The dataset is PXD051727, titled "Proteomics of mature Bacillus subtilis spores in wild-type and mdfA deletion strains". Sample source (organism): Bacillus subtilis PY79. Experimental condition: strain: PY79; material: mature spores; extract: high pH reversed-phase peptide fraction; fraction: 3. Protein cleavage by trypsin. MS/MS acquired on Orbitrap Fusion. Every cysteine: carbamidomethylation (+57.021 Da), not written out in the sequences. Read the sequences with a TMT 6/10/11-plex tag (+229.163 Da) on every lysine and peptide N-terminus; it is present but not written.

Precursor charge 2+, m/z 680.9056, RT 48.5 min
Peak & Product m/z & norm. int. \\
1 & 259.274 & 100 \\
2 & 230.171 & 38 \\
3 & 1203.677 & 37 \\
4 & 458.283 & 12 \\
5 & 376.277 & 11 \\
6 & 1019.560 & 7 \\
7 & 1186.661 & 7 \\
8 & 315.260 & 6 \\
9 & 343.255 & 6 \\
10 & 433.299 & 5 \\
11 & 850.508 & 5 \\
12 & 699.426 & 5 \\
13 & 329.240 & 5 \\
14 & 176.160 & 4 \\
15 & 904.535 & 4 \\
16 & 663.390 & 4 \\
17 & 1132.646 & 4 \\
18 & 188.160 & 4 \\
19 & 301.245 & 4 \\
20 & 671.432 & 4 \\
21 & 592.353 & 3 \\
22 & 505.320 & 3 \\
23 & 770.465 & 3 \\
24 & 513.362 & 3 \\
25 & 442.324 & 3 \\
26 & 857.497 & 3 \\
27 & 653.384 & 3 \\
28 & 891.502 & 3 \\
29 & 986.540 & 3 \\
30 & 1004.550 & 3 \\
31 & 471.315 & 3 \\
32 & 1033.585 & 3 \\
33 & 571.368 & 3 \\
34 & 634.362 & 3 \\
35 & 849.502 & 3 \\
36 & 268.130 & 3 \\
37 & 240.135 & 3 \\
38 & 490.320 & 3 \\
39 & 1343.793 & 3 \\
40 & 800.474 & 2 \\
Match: VLAVDEEK 85% or another sequence or form 15%
Modified residues: only the fixed ones; Calculated monoisotopic mass: 1359.8015 Da; Error: -3.6 ppm; Intensity explained: 21%; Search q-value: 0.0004; Source protein: General stress protein 13 (yugI, P80870); Species: Bacillus subtilis; Measured neutral mass: 1359.797 Da; Order not fixed by the main ion series: V4-D5
Annotation: 230.171 (intact tag); 301.245 (a1); 329.240 (b1); 376.277 (y1); 442.324 (b2); 505.320 (y2); 513.362 (b3); 634.362 (y3)